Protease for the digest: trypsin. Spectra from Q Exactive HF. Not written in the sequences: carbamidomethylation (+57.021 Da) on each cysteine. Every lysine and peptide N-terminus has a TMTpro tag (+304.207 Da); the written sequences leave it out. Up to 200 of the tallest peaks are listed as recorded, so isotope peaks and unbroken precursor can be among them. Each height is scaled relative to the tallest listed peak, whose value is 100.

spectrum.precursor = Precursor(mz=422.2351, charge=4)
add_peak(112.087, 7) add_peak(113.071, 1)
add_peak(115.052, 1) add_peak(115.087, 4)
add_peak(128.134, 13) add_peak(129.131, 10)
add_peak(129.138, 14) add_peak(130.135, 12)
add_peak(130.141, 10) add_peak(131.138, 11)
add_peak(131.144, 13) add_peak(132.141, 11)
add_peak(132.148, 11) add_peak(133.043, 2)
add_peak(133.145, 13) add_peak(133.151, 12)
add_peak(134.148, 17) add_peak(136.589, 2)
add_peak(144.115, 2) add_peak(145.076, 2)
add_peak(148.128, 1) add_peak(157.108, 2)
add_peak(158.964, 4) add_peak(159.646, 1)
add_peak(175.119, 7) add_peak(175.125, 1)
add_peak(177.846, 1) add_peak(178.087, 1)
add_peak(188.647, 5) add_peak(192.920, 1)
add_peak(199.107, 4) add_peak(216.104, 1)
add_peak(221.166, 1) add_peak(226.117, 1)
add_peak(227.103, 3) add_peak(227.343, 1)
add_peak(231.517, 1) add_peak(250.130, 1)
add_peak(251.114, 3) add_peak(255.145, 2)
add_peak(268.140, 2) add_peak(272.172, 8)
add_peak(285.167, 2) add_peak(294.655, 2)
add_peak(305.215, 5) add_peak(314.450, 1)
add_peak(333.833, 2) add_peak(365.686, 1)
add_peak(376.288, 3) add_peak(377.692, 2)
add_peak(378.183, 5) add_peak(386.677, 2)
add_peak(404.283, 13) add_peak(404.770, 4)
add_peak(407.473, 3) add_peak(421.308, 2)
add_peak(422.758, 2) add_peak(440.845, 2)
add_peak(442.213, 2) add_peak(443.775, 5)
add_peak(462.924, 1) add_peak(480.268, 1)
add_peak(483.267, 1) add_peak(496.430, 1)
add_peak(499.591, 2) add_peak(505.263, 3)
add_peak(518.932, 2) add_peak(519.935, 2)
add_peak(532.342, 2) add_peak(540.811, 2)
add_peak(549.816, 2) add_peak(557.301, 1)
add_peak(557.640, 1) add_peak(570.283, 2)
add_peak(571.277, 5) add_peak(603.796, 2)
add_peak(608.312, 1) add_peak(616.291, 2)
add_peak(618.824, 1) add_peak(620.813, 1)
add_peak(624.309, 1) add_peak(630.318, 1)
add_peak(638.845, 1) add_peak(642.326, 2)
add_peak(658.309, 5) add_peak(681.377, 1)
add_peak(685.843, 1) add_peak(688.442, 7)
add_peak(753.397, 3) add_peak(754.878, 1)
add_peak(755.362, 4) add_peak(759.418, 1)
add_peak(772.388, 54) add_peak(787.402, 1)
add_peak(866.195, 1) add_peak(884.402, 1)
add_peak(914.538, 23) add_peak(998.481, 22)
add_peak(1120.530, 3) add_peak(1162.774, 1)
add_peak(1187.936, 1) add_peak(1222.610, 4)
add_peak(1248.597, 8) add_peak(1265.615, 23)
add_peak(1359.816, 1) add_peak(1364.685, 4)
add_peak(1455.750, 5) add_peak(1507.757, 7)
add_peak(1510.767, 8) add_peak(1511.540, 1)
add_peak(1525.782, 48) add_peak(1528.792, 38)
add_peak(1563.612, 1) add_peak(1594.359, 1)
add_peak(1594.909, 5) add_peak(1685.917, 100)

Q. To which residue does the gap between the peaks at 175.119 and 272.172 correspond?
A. Subtraction gives 97.053, which matches the residue mass of proline (P) (97.053).

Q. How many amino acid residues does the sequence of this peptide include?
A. Residues: 11.

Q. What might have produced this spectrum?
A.
1. VQRPEPSCRPR (99%)

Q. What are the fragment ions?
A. 112.087 is imm(R-NH3), 128.134 is reporter, 129.131 is reporter, 129.138 is reporter, 130.135 is reporter, 130.141 is reporter, 131.138 is reporter, 131.144 is reporter, 132.141 is reporter, 132.148 is reporter, 133.043 is imm(C(cam)), 133.145 is reporter, 133.151 is reporter, 134.148 is reporter, 136.589 is y2++, 157.108 is y1-H2O, 175.119 is y1, 255.145 is y2-NH3, 272.172 is y2, 294.655 is y4++, 305.215 is whole tag, 376.288 is a1, 377.692 is y6-H2O++, 378.183 is y6-NH3++, 404.283 is b1, 442.213 is y7-H2O++, 532.342 is b2, 540.811 is b7-H2O++, 549.816 is b7++, 571.277 is y4-NH3, 658.309 is y5-NH3, 688.442 is b3, 755.362 is y6-NH3, 772.388 is y6, 884.402 is y7-NH3, 914.538 is b5, 998.481 is y8, 1265.615 is y10-NH3, 1685.917 is precursor